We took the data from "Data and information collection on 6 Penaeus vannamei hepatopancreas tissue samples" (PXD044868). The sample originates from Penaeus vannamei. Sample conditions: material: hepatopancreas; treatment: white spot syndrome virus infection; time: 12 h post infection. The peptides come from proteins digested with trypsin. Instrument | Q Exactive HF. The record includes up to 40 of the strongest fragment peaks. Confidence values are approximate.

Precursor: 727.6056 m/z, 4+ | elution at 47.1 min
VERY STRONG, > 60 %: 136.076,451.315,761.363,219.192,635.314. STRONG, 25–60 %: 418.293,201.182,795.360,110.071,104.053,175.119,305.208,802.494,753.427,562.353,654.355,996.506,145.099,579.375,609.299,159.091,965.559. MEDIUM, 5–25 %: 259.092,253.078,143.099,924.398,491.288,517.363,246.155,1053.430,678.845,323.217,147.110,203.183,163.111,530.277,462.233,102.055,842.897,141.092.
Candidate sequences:
* (itraq8)-GIFHNEGPYSDYISTTSVPEFSR: 60%
Identified fragments: 136.076 (Y immonium); 761.363 (b11²⁺); 635.314 (y5); 110.071 (H immonium); 175.119 (y1); 530.277 (b7²⁺); 102.055 (E immonium); 842.897 (b12²⁺)